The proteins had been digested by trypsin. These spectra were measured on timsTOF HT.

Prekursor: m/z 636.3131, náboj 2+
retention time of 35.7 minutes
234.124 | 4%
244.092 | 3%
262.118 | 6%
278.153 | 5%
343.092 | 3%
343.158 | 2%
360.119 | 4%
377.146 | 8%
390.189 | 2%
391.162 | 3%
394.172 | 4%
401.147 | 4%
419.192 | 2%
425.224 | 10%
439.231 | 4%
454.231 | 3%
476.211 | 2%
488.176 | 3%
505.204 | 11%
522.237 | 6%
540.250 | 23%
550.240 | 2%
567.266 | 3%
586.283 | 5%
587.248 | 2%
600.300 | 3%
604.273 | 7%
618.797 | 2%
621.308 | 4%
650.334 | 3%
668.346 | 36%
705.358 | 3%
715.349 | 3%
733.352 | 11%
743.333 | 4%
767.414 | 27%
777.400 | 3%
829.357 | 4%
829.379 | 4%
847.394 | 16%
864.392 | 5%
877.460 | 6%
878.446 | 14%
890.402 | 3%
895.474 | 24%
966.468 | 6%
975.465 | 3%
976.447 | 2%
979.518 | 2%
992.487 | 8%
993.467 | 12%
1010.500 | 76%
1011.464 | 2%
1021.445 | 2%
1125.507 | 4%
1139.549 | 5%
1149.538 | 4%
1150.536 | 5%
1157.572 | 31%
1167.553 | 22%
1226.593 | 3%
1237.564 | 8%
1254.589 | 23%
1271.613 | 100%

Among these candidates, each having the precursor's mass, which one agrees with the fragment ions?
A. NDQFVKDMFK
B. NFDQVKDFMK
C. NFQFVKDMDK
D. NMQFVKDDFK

The answer is B. The b and y ions that match come to 9 for A, 14 for B, 4 for C and 2 for D.

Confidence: 0.99
Fragment annotation: 278.153 y2; 425.224 y3; 540.250 y4; 668.346 y5; 767.414 y6; 895.474 y7; 1010.500 y8; 1157.572 y9; 262.118 b2; 377.146 b3; 505.204 b4; 604.273 b5; 847.394 b7; 1125.507 b9; 522.237 y4-18; 650.334 y5-18; 877.460 y7-18; 878.446 y7-17; 439.231 y7-18^2; 992.487 y8-18; 993.467 y8-17; 1139.549 y9-18; 360.119 b3-17; 488.176 b4-17; 587.248 b5-17; 715.349 b6-17; 829.379 b7-18; 976.447 b8-18; 234.124 a2; 1271.613 parent; 244.092 int DQ; 391.162 int FDQ